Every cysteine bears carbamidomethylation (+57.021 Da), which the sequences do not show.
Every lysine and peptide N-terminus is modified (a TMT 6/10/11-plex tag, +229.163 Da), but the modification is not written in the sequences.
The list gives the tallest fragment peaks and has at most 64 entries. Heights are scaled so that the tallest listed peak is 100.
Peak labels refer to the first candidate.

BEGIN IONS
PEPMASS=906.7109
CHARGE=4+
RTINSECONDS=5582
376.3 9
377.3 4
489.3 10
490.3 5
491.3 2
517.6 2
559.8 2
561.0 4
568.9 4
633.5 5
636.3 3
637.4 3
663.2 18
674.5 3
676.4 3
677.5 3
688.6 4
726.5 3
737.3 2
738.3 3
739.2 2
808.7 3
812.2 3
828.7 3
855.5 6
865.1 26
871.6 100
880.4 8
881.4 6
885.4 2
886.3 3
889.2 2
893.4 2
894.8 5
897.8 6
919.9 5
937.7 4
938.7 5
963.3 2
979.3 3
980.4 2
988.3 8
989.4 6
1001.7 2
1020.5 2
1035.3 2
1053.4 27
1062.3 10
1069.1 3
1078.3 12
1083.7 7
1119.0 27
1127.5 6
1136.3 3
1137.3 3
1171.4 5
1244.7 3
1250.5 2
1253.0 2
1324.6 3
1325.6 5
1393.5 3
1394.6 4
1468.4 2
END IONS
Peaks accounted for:
y1 376.3
y12 2+ 963.3
y14 2+ 1078.3
y16 2+ 1171.4
y17 2+ 1244.7
b3 489.3
y15-H2O 2+ or y15-NH3 2+ 1119.0
Interpretation: GSDCCLLTFSVDDSQSFQNLSNWKK
How sure: 0.99
Other possibilities: nothing close
Mods: only the fixed ones
Precursor mass error: +3.9 ppm
Matched intensity: 16%
Backbone bonds with an ion: 6 of 24
Neutral mass: 3622.814 Da

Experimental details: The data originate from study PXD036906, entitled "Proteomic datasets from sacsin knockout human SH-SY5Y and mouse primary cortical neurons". The biological source of the sample is Mus musculus. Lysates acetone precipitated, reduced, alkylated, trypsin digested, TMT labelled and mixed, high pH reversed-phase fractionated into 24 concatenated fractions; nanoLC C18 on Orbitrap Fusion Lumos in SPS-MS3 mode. Proteins were subjected to digestion with trypsin. For these spectra the fragmentation method was CID. Fragment m/z values are accurate only to about 0.5.